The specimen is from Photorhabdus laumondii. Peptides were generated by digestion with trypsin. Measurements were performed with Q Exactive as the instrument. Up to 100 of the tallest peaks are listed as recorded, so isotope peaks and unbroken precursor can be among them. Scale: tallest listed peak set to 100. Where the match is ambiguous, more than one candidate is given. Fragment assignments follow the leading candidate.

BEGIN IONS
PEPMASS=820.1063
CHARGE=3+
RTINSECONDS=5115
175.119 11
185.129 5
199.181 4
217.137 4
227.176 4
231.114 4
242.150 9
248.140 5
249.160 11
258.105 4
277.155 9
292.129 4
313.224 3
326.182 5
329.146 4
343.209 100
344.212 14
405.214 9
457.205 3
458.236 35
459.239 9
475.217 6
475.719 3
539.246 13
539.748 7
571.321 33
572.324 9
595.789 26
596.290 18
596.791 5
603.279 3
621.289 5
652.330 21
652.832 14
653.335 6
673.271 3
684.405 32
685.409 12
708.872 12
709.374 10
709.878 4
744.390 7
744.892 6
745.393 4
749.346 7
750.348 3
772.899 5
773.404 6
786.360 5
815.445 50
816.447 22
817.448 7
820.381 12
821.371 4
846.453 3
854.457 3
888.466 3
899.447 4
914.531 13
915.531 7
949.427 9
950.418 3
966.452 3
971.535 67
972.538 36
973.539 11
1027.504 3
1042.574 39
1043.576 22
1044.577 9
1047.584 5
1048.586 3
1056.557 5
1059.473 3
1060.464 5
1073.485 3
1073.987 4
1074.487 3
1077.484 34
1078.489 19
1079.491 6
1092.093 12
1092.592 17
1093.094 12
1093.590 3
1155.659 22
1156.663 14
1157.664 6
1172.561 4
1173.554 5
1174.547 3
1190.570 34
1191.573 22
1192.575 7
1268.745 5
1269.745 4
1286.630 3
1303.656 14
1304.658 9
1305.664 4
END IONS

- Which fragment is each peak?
  175.12 y1
343.21 y3
458.24 y4
571.32 y5
684.41 y6
815.45 y7
971.54 y9
1042.57 y10
1155.66 y11
1268.75 y12
277.16 b2
405.21 b3
621.29 b5
749.35 b6
949.43 b8
1077.48 b9
1190.57 b10
1303.66 b11
326.18 y3-NH3
475.22 b4-NH3
603.28 b5-H2O
1059.47 b9-H2O
1060.46 b9-NH3
1172.56 b10-H2O
1173.55 b10-NH3
1286.63 b11-NH3
249.16 a2
185.13 int LA
199.18 int LL-CO
227.18 int LL
231.11 int VM
242.15 int QL
258.11 int EQ
292.13 int YQ
329.15 int EQA
457.21 int QAEQ
344.21 y3 isotope
459.24 y4 isotope
572.32 y5 isotope
685.41 y6 isotope
750.35 b6 isotope
816.45 y7 isotope
817.45 y7 2nd isotope
950.42 b8 isotope
972.54 y9 isotope
973.54 y9 2nd isotope
1043.58 y10 isotope
1044.58 y10 2nd isotope
1078.49 b9 isotope
1079.49 b9 2nd isotope
1156.66 y11 isotope
1157.66 y11 2nd isotope
1174.55 b10-NH3 isotope
1191.57 b10 isotope
1192.58 b10 2nd isotope
1269.75 y12 isotope
1304.66 b11 isotope
1305.66 b11 2nd isotope

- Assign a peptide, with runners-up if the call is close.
  IYQSEQAEQLLLAGVMLLDPAR (99%)

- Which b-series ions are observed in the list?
  b2, b3, b5, b6, b8, b9, b10 and b11.

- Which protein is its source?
  Bifunctional protein GlmU (glmU, Q7NA96), residues 238 to 259.

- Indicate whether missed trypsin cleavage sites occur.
  It has none.

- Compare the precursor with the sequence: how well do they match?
  The error is +1.4 ppm, given a calculated m/z of 820.1052.